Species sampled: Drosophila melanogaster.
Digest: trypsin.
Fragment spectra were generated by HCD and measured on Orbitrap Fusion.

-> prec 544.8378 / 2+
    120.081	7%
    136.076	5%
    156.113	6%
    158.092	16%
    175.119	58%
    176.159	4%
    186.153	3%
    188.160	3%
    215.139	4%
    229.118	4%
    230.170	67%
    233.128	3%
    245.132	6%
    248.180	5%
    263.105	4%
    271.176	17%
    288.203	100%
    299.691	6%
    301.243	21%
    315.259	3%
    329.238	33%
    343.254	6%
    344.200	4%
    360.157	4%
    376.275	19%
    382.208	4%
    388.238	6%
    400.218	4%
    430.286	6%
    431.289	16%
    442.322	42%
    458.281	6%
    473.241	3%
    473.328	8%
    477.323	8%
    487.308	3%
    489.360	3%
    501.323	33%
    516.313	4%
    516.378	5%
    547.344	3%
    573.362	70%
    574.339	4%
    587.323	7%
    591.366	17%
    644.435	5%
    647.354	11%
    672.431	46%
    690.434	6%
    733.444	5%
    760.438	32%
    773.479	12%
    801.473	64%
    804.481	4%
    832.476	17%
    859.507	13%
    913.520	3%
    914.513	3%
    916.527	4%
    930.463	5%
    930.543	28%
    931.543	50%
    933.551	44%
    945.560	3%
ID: [TMT6plex]-VLMVELR
Match confidence: 0.99
PTMs: a TMT 6/10/11-plex tag on the N-terminus | Error: -1.5 ppm | Matched intensity: 61% | Bond coverage: 6 of 6 | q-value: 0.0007 | From protein: Atypical protein kinase C (aPKC, A1Z9X0) | Location: 278-284 | Species: Drosophila melanogaster
Fragment assignments:
    120.081	7% [n/a]
    136.076	5% [n/a]
    156.113	6% [n/a]
    158.092	16% [y1-NH3]
    175.119	58% [y1]
    176.159	4% [n/a]
    186.153	3% [n/a]
    188.160	3% [n/a]
    215.139	4% [n/a]
    229.118	4% [VE internal]
    230.170	67% [whole tag]
    233.128	3% [n/a]
    245.132	6% [LM internal]
    248.180	5% [n/a]
    263.105	4% [n/a]
    271.176	17% [y2-NH3]
    288.203	100% [y2]
    299.691	6% [n/a]
    301.243	21% [a1]
    315.259	3% [n/a]
    329.238	33% [b1]
    343.254	6% [n/a]
    344.200	4% [LMV internal]
    360.157	4% [MVE internal]
    376.275	19% [n/a]
    382.208	4% [n/a]
    388.238	6% [n/a]
    400.218	4% [y3-NH3]
    430.286	6% [n/a]
    431.289	16% [n/a]
    442.322	42% [b2]
    458.281	6% [n/a]
    473.241	3% [LMVE internal]
    473.328	8% [n/a]
    477.323	8% [n/a]
    487.308	3% [n/a]
    489.360	3% [n/a]
    501.323	33% [n/a]
    516.313	4% [y4]
    516.378	5% [n/a]
    547.344	3% [n/a]
    573.362	70% [b3]
    574.339	4% [n/a]
    587.323	7% [n/a]
    591.366	17% [n/a]
    644.435	5% [a4]
    647.354	11% [y5]
    672.431	46% [b4]
    690.434	6% [n/a]
    733.444	5% [n/a]
    760.438	32% [y6]
    773.479	12% [a5]
    801.473	64% [b5]
    804.481	4% [n/a]
    832.476	17% [n/a]
    859.507	13% [n/a]
    913.520	3% [n/a]
    914.513	3% [n/a]
    916.527	4% [n/a]
    930.463	5% [n/a]
    930.543	28% [n/a]
    931.543	50% [n/a]
    933.551	44% [n/a]
    945.560	3% [n/a]